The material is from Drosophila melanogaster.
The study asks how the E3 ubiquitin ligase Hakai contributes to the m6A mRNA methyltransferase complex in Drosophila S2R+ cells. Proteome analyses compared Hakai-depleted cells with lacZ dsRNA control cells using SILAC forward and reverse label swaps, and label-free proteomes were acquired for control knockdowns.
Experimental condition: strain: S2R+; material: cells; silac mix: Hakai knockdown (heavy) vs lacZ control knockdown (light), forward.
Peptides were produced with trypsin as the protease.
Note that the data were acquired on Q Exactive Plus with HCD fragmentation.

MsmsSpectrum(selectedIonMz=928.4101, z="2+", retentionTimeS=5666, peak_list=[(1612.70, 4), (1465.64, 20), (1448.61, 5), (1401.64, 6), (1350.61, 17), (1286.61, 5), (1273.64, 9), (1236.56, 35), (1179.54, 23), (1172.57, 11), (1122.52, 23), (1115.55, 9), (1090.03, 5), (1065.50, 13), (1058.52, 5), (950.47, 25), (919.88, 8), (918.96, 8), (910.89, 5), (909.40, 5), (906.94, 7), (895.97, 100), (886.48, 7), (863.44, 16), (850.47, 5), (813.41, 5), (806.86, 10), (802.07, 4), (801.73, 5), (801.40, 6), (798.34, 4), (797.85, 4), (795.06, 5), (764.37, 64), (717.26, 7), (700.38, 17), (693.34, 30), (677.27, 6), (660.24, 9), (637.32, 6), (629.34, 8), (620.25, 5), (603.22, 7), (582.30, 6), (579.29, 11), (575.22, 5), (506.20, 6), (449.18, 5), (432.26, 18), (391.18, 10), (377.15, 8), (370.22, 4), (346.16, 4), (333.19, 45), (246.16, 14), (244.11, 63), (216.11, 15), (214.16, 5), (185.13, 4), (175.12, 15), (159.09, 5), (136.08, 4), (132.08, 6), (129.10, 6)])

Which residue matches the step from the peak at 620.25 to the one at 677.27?
Peak-to-peak difference 57.02; matches glycine (G), residue mass 57.02.

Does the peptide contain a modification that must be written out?
Yes. Modification list: oxidation on M14.

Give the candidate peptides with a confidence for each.
GWFDNGGGDSVANM(ox)VSAR
Chance of being right: 99%
Could also be: n/a

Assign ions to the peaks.
- 159.09: W immonium
- 175.12: y1+
- 216.11: a2+
- 244.11: b2+
- 246.16: y2+
- 333.19: y3+
- 377.15: int(FDN)
- 391.18: b3+
- 432.26: y4+
- 449.18: int(WFD)
- 506.20: b4+
- 579.29: y5+
- 603.22: b5-NH3+
- 620.25: b5+
- 629.34: y6-CH4SO+
- 660.24: b6-NH3+
- 677.27: b6+
- 693.34: y6+
- 700.38: y7-CH4SO+
- 717.26: b7-NH3+
- 764.37: y7+
- 797.85: y16-H2O++
- 798.34: y16-NH3++
- 806.86: y16++
- 863.44: y8+
- 886.48: y9-CH4SO+
- 950.47: y9+
- 1058.52: y11-CH4SO+
- 1065.50: y10+
- 1115.55: y12-CH4SO+
- 1122.52: y11+
- 1172.57: y13-CH4SO+
- 1179.54: y12+
- 1236.56: y13+
- 1286.61: y14-CH4SO+
- 1350.61: y14+
- 1401.64: y15-CH4SO+
- 1448.61: y15-NH3+
- 1465.64: y15+
- 1612.70: y16+

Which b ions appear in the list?
b2, b3, b4, b5 and b6.

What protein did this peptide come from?
Replication protein A 70 kDa DNA-binding subunit (RPA1, Q24492), residues 398 to 415.

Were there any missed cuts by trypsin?
None present.

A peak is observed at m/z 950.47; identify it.
At m/z 950.47 the ion is y9+, which denotes the last 9 residues (SVANMVSAR), charge 1+.